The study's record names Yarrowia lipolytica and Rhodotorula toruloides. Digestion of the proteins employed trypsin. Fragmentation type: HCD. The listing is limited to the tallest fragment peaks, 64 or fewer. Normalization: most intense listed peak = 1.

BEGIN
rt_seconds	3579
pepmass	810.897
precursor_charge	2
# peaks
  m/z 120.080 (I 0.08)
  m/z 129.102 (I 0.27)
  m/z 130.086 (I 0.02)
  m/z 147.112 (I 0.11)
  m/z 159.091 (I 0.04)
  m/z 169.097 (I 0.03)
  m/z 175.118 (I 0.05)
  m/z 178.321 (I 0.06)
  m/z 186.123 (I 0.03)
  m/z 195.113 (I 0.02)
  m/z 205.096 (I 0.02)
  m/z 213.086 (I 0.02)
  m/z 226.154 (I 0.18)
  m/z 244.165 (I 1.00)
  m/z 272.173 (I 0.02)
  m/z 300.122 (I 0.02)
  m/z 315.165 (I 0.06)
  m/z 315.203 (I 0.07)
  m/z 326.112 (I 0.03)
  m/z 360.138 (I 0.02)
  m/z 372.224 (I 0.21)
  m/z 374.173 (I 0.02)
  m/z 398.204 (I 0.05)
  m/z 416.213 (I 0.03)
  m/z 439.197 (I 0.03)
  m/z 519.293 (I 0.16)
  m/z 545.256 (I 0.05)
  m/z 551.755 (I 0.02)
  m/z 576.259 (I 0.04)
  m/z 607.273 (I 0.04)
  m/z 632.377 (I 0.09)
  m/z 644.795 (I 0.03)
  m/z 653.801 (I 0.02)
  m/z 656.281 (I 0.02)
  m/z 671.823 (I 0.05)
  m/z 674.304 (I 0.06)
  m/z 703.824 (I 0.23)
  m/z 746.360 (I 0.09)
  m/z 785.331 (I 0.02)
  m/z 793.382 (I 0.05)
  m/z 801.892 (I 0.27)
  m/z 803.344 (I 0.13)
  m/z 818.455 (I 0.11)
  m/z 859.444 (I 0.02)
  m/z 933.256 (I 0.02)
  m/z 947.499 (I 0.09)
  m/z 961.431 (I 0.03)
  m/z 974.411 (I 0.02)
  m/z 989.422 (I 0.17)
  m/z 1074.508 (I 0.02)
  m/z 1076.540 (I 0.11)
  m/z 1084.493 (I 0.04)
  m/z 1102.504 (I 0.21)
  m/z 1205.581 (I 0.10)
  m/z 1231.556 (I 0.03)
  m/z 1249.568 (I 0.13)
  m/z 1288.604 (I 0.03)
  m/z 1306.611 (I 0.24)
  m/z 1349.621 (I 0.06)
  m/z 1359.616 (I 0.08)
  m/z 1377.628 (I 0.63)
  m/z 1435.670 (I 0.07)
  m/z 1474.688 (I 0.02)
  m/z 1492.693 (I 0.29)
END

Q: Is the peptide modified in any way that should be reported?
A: Negative.

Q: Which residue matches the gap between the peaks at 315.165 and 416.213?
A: The gap equals 101.048 and corresponds to threonine (T), which has a residue mass of 101.048.

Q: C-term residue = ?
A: Lysine, symbol K.

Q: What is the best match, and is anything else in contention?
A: {"KGETEEEWLFGAPK": 0.99}

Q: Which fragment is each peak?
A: {"147.112": "y1", "244.165": "y2", "315.203": "y3", "372.224": "y4", "519.293": "y5", "632.377": "y6", "818.455": "y7", "947.499": "y8", "1076.540": "y9", "1205.581": "y10", "1435.670": "y12", "1492.693": "y13", "186.123": "b2", "315.165": "b3", "416.213": "b4", "545.256": "b5", "674.304": "b6", "803.344": "b7", "989.422": "b8", "1102.504": "b9", "551.755": "b9++", "1249.568": "b10", "653.801": "b11++", "1377.628": "b12", "1474.688": "b13", "129.102": "y1-H2O", "130.086": "y1-NH3", "226.154": "y2-H2O", "169.097": "b2-NH3", "398.204": "b4-H2O", "656.281": "b6-H2O", "785.331": "b7-H2O", "1084.493": "b9-H2O", "1231.556": "b10-H2O", "644.795": "b11-H2O++", "1359.616": "b12-H2O", "961.431": "a8", "1074.508": "a9", "801.892": "p-H2O++", "205.096": "internal FG", "360.138": "internal ETE", "120.080": "imm(F)", "159.091": "imm(W)"}